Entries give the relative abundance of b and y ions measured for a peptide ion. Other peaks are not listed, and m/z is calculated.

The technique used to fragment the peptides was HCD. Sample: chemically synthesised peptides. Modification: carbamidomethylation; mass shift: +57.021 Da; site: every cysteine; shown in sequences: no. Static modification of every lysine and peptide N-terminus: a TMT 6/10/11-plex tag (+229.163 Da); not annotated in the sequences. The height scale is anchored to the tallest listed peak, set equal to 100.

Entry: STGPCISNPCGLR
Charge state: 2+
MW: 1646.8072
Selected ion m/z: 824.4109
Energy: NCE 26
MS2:
* 175.119, 61 <y1>
* 288.203, 3 <y2>
* 317.202, 82 <b1>
* 345.224, 14 <y3>
* 418.250, 72 <b2>
* 475.271, 58 <b3>
* 587.279, 12 <y10++>
* 602.308, 57 <y5>
* 666.313, 6 <y12++>
* 716.351, 20 <y6>
* 732.355, 32 <b5>
* 803.383, 80 <y7>
* 845.439, 50 <b6>
* 916.467, 16 <y8>
* 932.471, 30 <b7>
* 1046.514, 100 <b8>
* 1076.498, 5 <y9>
* 1173.550, 46 <y10>
* 1230.572, 71 <y11>
* 1331.620, 58 <y12>
* 1360.619, 11 <b11>
* 1473.703, 29 <b12>
$$$$

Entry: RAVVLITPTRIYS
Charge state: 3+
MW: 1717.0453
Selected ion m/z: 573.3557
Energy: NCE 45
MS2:
* 106.050, 6 <y1>
* 193.639, 34 <b1++>
* 229.158, 34 <b2++>
* 269.113, 10 <y2>
* 278.692, 50 <b3++>
* 320.177, 14 <y5++>
* 328.226, 82 <b4++>
* 368.703, 12 <y6++>
* 384.768, 100 <b5++>
* 386.271, 17 <b1>
* 441.310, 33 <b6++>
* 457.308, 14 <b2>
* 491.834, 26 <b7++>
* 538.298, 5 <y4>
* 540.361, 22 <b8++>
* 556.377, 41 <b3>
* 590.884, 3 <b9++>
* 639.346, 14 <y5>
* 655.445, 79 <b4>
* 736.399, 91 <y6>
* 768.529, 53 <b5>
* 837.446, 37 <y7>
* 881.613, 8 <b6>
* 950.531, 19 <y8>
* 982.661, 6 <b7>
* 1063.615, 6 <y9>
$$$$

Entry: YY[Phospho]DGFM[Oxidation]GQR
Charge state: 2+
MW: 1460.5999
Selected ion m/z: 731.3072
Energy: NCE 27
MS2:
* 175.119, 28 <y1>
* 303.178, 7 <y2>
* 360.199, 17 <y3>
* 393.234, 8 <b1>
* 507.234, 3 <y4>
* 636.263, 6 <b2>
* 654.303, 5 <y5>
* 711.324, 67 <y6>
* 751.290, 100 <b3>
* 955.380, 17 <b5>
* 1069.381, 3 <y8>
* 1102.415, 9 <b6>
* 1159.437, 3 <b7>
* 1287.495, 6 <b8>
$$$$

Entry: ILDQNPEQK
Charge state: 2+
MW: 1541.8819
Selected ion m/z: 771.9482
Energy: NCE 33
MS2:
* 343.254, 56 <b1>
* 376.276, 34 <y1>
* 456.338, 29 <b2>
* 504.334, 35 <y2>
* 571.365, 100 <b3>
* 633.377, 6 <y3>
* 699.424, 20 <b4>
* 730.430, 86 <y4>
* 813.467, 50 <b5>
* 844.473, 22 <y5>
* 910.520, 3 <b6>
* 972.531, 45 <y6>
* 1039.562, 12 <b7>
* 1087.558, 20 <y7>
* 1167.621, 10 <b8>
* 1200.642, 29 <y8>
$$$$